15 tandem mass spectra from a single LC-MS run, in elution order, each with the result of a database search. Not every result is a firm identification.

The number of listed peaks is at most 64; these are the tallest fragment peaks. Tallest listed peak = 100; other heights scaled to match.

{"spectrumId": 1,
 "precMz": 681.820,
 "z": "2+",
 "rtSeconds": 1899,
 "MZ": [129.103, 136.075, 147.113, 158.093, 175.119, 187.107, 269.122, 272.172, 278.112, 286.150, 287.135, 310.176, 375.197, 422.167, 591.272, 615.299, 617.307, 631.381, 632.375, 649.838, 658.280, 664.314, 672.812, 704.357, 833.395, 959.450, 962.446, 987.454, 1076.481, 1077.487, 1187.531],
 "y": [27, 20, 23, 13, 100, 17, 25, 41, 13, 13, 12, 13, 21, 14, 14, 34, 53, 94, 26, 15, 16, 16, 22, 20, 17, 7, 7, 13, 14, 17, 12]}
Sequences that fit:
1. ERNEELSEAER picked at isotope +1: high, 99%
Mods: none | Elemental formula: C53H88N18O24 | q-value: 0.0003 | Source protein: Cytoglobin (Cygb, Q921A4) | Stretches of unproven order: E1-R2, S7-E8, A9-E10
Matched peaks: y1 = 175.119, y3 = 375.197, y5 = 591.272, y6 = 704.357, y7 = 833.395, y8 = 962.446, y9 = 1076.481, b2 = 286.150, b5 = 658.280, b8 = 987.454, b10 = 1187.531, y1-NH3 = 158.093, y2-NH3 = 287.135, b2-NH3 = 269.122, precursor-NH3²⁺ = 672.812, y9+i = 1077.487

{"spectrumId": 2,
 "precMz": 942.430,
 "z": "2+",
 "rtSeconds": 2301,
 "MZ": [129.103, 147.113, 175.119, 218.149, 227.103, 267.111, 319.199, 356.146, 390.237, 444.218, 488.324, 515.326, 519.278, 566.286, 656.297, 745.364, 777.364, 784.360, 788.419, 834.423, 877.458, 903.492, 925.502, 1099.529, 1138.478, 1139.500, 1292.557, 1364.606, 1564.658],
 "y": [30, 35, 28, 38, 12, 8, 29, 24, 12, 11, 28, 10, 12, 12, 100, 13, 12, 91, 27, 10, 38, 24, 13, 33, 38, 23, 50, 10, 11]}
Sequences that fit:
1. ASERPDQPPC(cam)PEEATAK picked at isotope +1: high, 99%
Mods: carbamidomethylation on C10 | Elemental formula: C77H123N23O30S | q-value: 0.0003 | Stretches of unproven order: A1-R4, P5-D6, P8-C10, P11-E12
Matched peaks: y1 = 147.113, y2 = 218.149, y3 = 319.199, y4 = 390.237, y5 = 519.278, y7 = 745.364, y10 = 1099.529, b4 = 444.218, b6 = 656.297, b7 = 784.360, b10 = 1138.478, b12 = 1364.606, b14 = 1564.658, y1-H2O = 129.103, internal-PE = 227.103, internal-PEE = 356.146

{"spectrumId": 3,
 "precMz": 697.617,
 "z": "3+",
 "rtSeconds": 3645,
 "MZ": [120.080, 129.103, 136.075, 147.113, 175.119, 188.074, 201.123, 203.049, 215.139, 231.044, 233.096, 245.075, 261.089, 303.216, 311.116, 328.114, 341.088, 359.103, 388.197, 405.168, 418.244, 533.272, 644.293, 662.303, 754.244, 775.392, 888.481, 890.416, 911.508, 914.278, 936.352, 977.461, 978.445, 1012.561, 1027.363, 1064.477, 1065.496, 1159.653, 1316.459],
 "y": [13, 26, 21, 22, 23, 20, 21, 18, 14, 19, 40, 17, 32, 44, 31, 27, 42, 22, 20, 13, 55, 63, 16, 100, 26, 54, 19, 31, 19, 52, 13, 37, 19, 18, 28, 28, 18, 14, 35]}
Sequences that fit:
1. C(pyrocam)SQEEHC(cam)LSSDLEDDRK: medium, 75%
Matched peaks: y1 = 147.113, y2 = 303.216, y3 = 418.244, y4 = 533.272, y5 = 662.303, y6 = 775.392, y6²⁺ = 388.197, y7 = 890.416, y8 = 977.461, y9 = 1064.477, b2 = 231.044, b3 = 359.103, b6 = 754.244, b7 = 914.278, b8 = 1027.363, b11 = 1316.459, y1-H2O = 129.103, y5-H2O = 644.293, b3-H2O = 341.088, a2 = 203.049, internal-LS = 201.123, internal-ED = 245.075

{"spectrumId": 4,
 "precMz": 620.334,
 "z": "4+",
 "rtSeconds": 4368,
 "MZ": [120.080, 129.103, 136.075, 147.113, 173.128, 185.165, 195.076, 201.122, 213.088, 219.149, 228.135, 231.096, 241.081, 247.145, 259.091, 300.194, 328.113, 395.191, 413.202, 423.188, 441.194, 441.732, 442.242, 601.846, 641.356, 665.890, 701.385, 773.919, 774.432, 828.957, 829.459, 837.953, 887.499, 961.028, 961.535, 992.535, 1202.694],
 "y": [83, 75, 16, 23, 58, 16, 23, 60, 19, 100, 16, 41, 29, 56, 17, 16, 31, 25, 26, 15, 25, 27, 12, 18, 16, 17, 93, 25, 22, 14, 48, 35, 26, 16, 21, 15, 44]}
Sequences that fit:
1. EESLVFVQTDKPIYKPEQTVK: high, 99%
Mods: none | Elemental formula: C113H180N26O36 | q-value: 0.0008 | Source protein: Alpha-2-macroglobulin (A2M, Q7SIH1) | Stretches of unproven order: S3-V5, T9-D10, P12-I13, Y14-K15, P16-V20
Matched peaks: y1 = 147.113, y6 = 701.385, y8 = 992.535, y10 = 1202.694, y10²⁺ = 601.846, y11²⁺ = 665.890, y13²⁺ = 773.919, y14²⁺ = 837.953, y15²⁺ = 887.499, y16²⁺ = 961.028, b2 = 259.091, y1-H2O = 129.103, y14-H2O²⁺ = 828.957, y14-NH3²⁺ = 829.459, b2-H2O = 241.081, b3-H2O = 328.113, b4-H2O = 441.194, a2 = 231.096, internal-SL-CO = 173.128, internal-SL = 201.122, internal-VF-CO = 219.149, internal-VQ = 228.135, internal-VF = 247.145, internal-SLV = 300.194, imm(F) = 120.080, imm(Y) = 136.075, y16²⁺+i = 961.535

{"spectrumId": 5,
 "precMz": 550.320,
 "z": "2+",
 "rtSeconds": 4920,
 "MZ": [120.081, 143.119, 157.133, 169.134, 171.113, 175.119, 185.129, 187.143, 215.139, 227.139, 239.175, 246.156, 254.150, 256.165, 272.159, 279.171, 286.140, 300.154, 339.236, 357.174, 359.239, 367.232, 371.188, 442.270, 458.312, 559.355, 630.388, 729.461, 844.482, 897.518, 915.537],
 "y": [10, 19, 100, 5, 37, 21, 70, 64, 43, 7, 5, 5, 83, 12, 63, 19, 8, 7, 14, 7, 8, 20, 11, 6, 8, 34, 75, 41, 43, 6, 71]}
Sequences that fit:
1. ALADVATVLAR: fairly high, 90%
Mods: none | Elemental formula: C48H86N14O15 | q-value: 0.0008 | Source protein: Nicastrin (Ncstn, Q8CGU6) | Stretches of unproven order: A1-L2
Matched peaks: y1 = 175.119, y2 = 246.156, y3 = 359.239, y4 = 458.312, y5 = 559.355, y6 = 630.388, y7 = 729.461, y8 = 844.482, y9 = 915.537, b2 = 185.129, b3 = 256.165, b4 = 371.188, y9-H2O = 897.518, a2 = 157.133, internal-VA-CO = 143.119, internal-VA = 171.113, internal-VAT-H2O = 254.150, internal-VAT = 272.159, internal-ADV = 286.140, internal-LAD = 300.154, internal-ADVA = 357.174

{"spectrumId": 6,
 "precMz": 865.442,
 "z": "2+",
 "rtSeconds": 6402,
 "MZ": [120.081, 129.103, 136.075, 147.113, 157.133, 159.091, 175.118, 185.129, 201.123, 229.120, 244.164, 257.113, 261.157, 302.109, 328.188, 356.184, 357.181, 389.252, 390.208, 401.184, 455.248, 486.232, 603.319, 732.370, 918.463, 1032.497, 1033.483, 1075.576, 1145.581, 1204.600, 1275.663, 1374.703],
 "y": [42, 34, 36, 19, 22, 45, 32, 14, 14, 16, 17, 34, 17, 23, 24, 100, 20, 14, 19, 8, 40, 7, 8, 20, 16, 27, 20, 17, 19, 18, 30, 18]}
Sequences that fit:
1. (fo)-DIVVAETLEDLDKNK: fairly high, 85%
Mods: formylation on the N-terminus | Elemental formula: C74H124N18O29 | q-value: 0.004 | Source protein: Reticulocalbin-3 (Rcn3, I6L9G5) | Stretches of unproven order: D1-I2, T7-D12
Matched peaks: y1 = 147.113, y2 = 261.157, y3 = 389.252, y9 = 1075.576, y10 = 1204.600, y11 = 1275.663, y12 = 1374.703, b2 = 257.113, b3 = 356.184, b4 = 455.248, y1-H2O = 129.103, a2 = 229.120, a3 = 328.188

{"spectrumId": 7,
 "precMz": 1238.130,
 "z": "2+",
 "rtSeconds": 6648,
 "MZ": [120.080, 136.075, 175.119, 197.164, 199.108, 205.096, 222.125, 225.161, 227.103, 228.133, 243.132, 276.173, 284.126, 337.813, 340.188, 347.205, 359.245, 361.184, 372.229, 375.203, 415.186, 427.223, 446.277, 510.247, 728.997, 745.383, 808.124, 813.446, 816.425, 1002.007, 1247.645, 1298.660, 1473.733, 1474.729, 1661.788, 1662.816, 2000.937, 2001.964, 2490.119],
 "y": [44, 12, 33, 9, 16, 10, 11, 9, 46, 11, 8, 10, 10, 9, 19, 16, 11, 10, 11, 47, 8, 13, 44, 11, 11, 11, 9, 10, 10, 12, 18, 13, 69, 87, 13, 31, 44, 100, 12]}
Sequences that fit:
1. GLFGVPELSTPEGFQVAQEEALR picked at isotope +1: fairly high, 90%
Mods: none | Elemental formula: C111H172N28O36 | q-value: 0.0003 | Source protein: Mitochondrial intermediate peptidase (Mipep, Q01992) | Stretches of unproven order: G1-G4, V5-L8, S9-T10, P11-E12, G13-V16, Q18-E20, A21-L22
Matched peaks: y1 = 175.119, y3 = 359.245, y6 = 745.383, y7 = 816.425, y11 = 1247.645, y13 = 1473.733, y15 = 1661.788, b4 = 375.203, b8 = 813.446, a4 = 347.205, internal-PEG = 284.126, internal-PEL = 340.188, internal-STPE = 415.186, imm(F) = 120.080, y13+i = 1474.729

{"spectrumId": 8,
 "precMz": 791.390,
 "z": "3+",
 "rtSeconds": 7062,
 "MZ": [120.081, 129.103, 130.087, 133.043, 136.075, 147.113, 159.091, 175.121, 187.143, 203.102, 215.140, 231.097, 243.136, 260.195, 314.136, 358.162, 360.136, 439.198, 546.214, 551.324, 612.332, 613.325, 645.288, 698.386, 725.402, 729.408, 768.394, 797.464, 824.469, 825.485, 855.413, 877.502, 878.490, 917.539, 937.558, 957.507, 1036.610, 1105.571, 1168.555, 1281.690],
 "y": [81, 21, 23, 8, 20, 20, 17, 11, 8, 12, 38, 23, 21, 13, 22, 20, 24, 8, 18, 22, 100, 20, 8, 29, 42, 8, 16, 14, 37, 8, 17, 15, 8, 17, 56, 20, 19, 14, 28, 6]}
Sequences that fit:
1. TTDTVHLSPTDVFC(cam)VFYQLK picked at isotope +1: fairly high, 90%
Mods: carbamidomethylation on C14 | Elemental formula: C108H163N25O33S | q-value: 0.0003 | Stretches of unproven order: D3-L7, P9-D11, V12-C14, Y17-Q18
Matched peaks: y1 = 147.113, y2 = 260.195, y4 = 551.324, y5 = 698.386, y6 = 797.464, b2 = 203.102, b7 = 768.394, b8 = 855.413, b11 = 1168.555, y1-H2O = 129.103, y1-NH3 = 130.087, internal-PTD = 314.136, internal-FYQ = 439.198, imm(F) = 120.081, imm(C(cam)) = 133.043, imm(Y) = 136.075

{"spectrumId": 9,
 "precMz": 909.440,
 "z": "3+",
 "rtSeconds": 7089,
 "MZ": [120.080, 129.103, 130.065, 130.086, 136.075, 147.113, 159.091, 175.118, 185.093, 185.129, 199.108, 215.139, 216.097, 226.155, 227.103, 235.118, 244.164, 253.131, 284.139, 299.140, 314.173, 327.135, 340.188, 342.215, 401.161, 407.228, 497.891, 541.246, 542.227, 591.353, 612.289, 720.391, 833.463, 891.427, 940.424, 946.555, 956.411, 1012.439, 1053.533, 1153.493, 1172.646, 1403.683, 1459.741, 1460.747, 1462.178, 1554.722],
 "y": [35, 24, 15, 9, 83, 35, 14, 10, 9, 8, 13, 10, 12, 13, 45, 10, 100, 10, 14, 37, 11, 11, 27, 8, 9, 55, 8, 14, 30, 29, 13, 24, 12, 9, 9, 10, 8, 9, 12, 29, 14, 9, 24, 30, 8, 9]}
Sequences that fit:
1. YYQSPWEQAIGDDPELLEALYPK picked at isotope +1: high, 99%
Mods: none | Elemental formula: C127H181N27O40 | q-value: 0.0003 | Stretches of unproven order: Q3-S4, P5-A9, G11-D13, P14-E15, A19-L20
Matched peaks: y1 = 147.113, y2 = 244.164, y3 = 407.228, y5 = 591.353, y6 = 720.391, y7 = 833.463, y8 = 946.555, y10 = 1172.646, y13 = 1459.741, b2 = 327.135, b4 = 542.227, b9 = 1153.493, y1-H2O = 129.103, y1-NH3 = 130.086, y2-H2O = 226.155, a2 = 299.140, internal-SP = 185.093, internal-AI = 185.129, internal-PE-CO = 199.108, internal-QS = 216.097, internal-PE = 227.103, internal-PW = 284.139, internal-LEA = 314.173, internal-PEL = 340.188, imm(Y) = 136.075, imm(W) = 159.091, y13+i = 1460.747

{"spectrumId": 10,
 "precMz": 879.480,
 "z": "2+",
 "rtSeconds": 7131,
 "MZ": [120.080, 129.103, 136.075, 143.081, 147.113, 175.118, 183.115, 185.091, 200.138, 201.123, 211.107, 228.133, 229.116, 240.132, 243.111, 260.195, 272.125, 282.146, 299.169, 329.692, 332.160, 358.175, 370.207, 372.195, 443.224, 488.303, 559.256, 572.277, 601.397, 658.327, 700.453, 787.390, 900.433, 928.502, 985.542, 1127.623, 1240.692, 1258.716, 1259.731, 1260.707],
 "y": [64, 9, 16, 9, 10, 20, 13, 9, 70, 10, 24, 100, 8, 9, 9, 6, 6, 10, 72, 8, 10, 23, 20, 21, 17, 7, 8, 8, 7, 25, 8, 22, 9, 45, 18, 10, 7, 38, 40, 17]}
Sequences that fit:
1. NLAAEPDFAQVLEVLK picked at isotope +1: high, 99%
Mods: none | Elemental formula: C80H129N19O25 | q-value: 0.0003 | Source protein: N-sulfoglucosamine sulfohydrolase (Sgsh, A0A8I5ZZ84) | Stretches of unproven order: N1-L2, P6-Q10, E13-V14
Matched peaks: y1 = 147.113, y2 = 260.195, y4 = 488.303, y5 = 601.397, y6 = 700.453, y11 = 1258.716, b2 = 228.133, b3 = 299.169, b4 = 370.207, y1-H2O = 129.103, y11-H2O = 1240.692, b2-NH3 = 211.107, b3-NH3 = 282.146, a2 = 200.138, internal-AA = 143.081, internal-EV-CO = 201.123, internal-EV = 229.116, imm(F) = 120.080

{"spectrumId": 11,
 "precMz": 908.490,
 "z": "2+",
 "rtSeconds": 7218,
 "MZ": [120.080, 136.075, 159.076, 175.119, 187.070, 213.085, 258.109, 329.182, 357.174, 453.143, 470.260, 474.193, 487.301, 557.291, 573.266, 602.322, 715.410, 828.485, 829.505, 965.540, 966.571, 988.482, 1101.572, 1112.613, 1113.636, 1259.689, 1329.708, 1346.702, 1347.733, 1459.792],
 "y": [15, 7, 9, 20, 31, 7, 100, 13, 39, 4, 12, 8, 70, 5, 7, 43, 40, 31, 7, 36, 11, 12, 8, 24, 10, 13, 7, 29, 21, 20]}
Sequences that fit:
1. DAAVLSFFHILN(deam)GAALR: high, 98%
Mods: deamidation on N12 | Elemental formula: C84H130N22O23 | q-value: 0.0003 | Source protein: Leucine-rich PPR motif-containing protein, mitochondrial (Lrpprc, Q5SGE0) | Stretches of unproven order: D1-A2, G13-L16
Matched peaks: y1 = 175.119, y5 = 487.301, y6 = 602.322, y7 = 715.410, y8 = 828.485, y9 = 965.540, y10 = 1112.613, y11 = 1259.689, y12 = 1346.702, y13 = 1459.792, b2 = 187.070, b3 = 258.109, b4 = 357.174, b5 = 470.260, b6 = 557.291, b9 = 988.482, b10 = 1101.572, b12 = 1329.708, a2 = 159.076, a4 = 329.182, imm(F) = 120.080

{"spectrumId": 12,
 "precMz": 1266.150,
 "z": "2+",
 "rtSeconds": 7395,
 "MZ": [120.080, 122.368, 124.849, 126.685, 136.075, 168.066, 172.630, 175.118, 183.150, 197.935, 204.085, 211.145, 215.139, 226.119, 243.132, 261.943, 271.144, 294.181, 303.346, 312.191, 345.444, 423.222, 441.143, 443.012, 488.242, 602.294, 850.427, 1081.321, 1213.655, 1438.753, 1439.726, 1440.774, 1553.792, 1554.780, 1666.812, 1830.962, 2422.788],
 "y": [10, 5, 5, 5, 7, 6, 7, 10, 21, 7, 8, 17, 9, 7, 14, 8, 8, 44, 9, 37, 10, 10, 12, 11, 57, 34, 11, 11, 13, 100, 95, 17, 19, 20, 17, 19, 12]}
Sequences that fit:
1. IEPLTFYLDPQWQLALNPSER picked at isotope +1: fairly high, 90%
Mods: none | Elemental formula: C118H176N28O34 | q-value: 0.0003 | Source protein: Ectonucleotide pyrophosphatase/phosphodiesterase family member 1 (Enpp1, Q924C3) | Stretches of unproven order: I1-E2, P3-L8, P10-Q11, W12-L16, P18-E20
Matched peaks: y1 = 175.118, y4 = 488.242, y5 = 602.294, y10 = 1213.655, y12 = 1438.753, y13 = 1553.792, b2 = 243.132, a2 = 215.139, a3 = 312.191, internal-PL-CO = 183.150, internal-PL = 211.145, internal-PQ = 226.119, imm(F) = 120.080, imm(Y) = 136.075

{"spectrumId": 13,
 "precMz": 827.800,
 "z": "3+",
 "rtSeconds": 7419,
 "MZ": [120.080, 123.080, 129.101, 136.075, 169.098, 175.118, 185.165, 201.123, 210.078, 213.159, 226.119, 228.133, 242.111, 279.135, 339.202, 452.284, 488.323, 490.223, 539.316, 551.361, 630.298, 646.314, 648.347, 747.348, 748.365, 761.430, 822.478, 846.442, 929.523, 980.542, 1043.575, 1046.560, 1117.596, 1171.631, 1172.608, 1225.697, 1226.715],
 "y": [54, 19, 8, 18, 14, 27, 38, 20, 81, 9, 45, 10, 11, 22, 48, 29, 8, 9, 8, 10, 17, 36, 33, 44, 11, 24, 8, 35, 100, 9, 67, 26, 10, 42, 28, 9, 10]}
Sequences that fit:
1. VLPQLISSITASVQNPALC(cam)LVTR picked at isotope +1: fairly high, 85%
Mods: carbamidomethylation on C19 | Elemental formula: C109H190N30O33S | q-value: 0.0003 | Stretches of unproven order: V1-L2, P3-L5, I6-V13, P16-A17, L20-T22
Matched peaks: y1 = 175.118, y4 = 488.323, y5 = 648.347, y6 = 761.430, y8 = 929.523, y9 = 1043.575, y10 = 1171.631, b2 = 213.159, b5 = 551.361, a2 = 185.165, internal-LPQ = 339.202, internal-LPQL = 452.284, internal-PQLIS = 539.316

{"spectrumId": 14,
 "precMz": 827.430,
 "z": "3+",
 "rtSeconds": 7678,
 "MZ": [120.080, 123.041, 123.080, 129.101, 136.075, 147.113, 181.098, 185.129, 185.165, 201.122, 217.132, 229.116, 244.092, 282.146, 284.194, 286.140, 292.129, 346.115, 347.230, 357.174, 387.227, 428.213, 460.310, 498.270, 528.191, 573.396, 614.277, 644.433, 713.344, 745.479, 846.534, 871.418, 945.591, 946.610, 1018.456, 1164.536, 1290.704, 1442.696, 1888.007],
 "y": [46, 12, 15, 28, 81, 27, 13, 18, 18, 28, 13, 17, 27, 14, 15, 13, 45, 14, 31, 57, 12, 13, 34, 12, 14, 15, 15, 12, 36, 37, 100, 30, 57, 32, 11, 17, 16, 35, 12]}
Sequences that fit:
1. LDQAGEVLYQ(deam)AC(cam)NAVTTAILTVK picked at isotope +1: low, 45%
2. LDQAGEVLYQAC(cam)NAVTTAILTVK picked at isotope +2: low, 40%
3. LDQAGEVLYQAC(cam)N(deam)AVTTAILTVK picked at isotope +1: very low, 5%
The 1 Da shift has two readings: isotope or deamidation.
Matched peaks under the best match: y1 = 147.113, y3 = 347.230, y4 = 460.310, y5 = 573.396, y6 = 644.433, y7 = 745.479, y8 = 846.534, y9 = 945.591, y12 = 1290.704, b2 = 229.116, b3 = 357.174, b4 = 428.213, b6 = 614.277, b7 = 713.344, y1-H2O = 129.101, a2 = 201.122, internal-AI = 185.129, internal-DQ = 244.092, internal-GEV = 286.140, internal-AC(cam)N = 346.115, imm(Y) = 136.075

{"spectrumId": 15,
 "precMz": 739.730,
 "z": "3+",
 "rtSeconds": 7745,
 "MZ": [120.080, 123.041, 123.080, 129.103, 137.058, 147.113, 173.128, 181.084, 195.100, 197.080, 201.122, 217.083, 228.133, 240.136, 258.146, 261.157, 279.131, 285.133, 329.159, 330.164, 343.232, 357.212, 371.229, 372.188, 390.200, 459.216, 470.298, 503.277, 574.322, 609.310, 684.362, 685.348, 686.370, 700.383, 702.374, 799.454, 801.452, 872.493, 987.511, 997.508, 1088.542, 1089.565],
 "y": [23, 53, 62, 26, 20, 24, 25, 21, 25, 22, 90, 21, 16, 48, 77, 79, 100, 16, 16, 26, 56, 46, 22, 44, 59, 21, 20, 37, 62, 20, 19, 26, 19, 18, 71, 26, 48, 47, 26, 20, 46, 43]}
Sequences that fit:
1. ISGLVTEVESLTDAVQALENK picked at isotope +1: high, 99%
Mods: none | Elemental formula: C95H162N24O36 | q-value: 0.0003 | Stretches of unproven order: I1-S2, T6-E7, E9-L11
Matched peaks: y1 = 147.113, y2 = 261.157, y3 = 390.200, y4 = 503.277, y5 = 574.322, y6 = 702.374, y7 = 801.452, y8 = 872.493, y9 = 987.511, y10 = 1088.542, b2 = 201.122, b3 = 258.146, b4 = 371.229, b5 = 470.298, b7 = 700.383, b8 = 799.454, y1-H2O = 129.103, y3-H2O = 372.188, y6-H2O = 684.362, y6-NH3 = 685.348, b3-H2O = 240.136, b10-H2O = 997.508, a2 = 173.128, a4 = 343.232, internal-ES = 217.083, internal-VQ = 228.133, internal-VTE = 330.164, internal-SGLV = 357.212

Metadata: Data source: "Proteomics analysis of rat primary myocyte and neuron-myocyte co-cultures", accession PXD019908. The sample was prepared from Rattus norvegicus. The study asks how sympathetic neurons affect cardiomyocyte network dynamics and conduction, using neonatal rat cardiomyocyte monocultures and sympathetic stellate neuron–cardiomyocyte co-cultures. Label-free proteomics compared co-cultures with myocyte monocultures. Only the co-culture runs are in this set. Experimental condition: material: neonatal cardiomyocyte and sympathetic neuron co-culture cells; treatment: co-culture with sympathetic stellate neurons. Protease for the digest: trypsin. Spectrometer: Q Exactive.